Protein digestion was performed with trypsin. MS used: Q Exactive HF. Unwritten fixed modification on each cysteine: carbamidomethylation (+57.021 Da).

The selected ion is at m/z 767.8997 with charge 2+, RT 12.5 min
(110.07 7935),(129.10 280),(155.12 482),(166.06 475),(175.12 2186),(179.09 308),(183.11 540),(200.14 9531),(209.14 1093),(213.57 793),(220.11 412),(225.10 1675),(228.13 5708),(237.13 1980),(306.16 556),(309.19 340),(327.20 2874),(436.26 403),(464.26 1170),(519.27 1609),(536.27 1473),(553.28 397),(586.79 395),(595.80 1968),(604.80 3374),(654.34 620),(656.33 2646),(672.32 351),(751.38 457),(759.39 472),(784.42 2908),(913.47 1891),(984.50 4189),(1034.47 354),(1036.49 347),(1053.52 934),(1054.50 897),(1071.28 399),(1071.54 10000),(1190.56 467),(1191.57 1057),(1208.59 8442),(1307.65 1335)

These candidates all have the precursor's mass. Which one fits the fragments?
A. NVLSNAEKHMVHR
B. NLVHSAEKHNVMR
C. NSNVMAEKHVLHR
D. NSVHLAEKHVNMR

The answer is B, NLVHSAEKHNVMR. Looking at matched b and y ions, we get 4 for A, 16 for B, 1 for C and 8 for D.

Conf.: firm
Annotation:
175.12	y1
306.16	y2
519.27	y4
656.33	y5
784.42	y6
913.47	y7
984.50	y8
1071.54	y9
536.27	y9 2+
1208.59	y10
604.80	y10 2+
1307.65	y11
654.34	y11 2+
228.13	b2
327.20	b3
464.26	b4
1053.52	y9-H2O
1054.50	y9-NH3
1191.57	y10-NH3
595.80	y10-H2O 2+
309.19	b3-H2O
200.14	a2
436.26	a4
209.14	int VH-CO
225.10	int HS
237.13	int VH
110.07	imm. H